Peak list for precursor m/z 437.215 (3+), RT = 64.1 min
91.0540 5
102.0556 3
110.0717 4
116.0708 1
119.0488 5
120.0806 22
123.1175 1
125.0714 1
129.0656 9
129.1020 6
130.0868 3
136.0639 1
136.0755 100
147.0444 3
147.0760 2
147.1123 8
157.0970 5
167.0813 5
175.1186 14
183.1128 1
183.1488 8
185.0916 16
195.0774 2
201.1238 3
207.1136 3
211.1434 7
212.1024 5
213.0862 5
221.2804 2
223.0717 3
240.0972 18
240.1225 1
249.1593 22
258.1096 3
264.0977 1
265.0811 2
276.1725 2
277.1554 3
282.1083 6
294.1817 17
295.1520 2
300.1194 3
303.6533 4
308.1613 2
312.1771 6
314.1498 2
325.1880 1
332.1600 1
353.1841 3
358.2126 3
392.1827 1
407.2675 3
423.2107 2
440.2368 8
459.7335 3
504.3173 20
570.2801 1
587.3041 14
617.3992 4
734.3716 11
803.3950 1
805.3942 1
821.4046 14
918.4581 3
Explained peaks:
imm H	110.0717
imm F	120.0806
imm Y	136.0755
int(PS-CO)	157.0970
int(PS-H2O)	167.0813
y1+	175.1186
int(PS)	185.0916
int(DP)	213.0862
a2+	249.1593
b2+	277.1554
int(DPS-H2O)	282.1083
y2-NH3+	295.1520
int(DPS)	300.1194
y2+	312.1771
int(PSF-H2O)	314.1498
int(PSF)	332.1600
b3+	392.1827
y3-NH3+	423.2107
y3+	440.2368
y7++	459.7335
y4-NH3+	570.2801
y4+	587.3041
y5+	734.3716
y6-H2O+	803.3950
y6+	821.4046
y7+	918.4581
Call: YLDPSFFQHR
ID confidence: 0.99
Alternatives: none
Mods: none
Elemental formula: C62H84N16O16
Monoisotopic mass: 1308.6251 Da
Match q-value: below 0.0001
Neutral mass: 1308.623 Da
Stretches of unproven order: Y1-L2

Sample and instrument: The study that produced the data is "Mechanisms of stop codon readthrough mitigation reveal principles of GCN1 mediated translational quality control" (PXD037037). Organisms in this study: Caenorhabditis elegans and Homo sapiens. enzyme=trypsin. MS instrument: Q Exactive HF | fragmentation: HCD.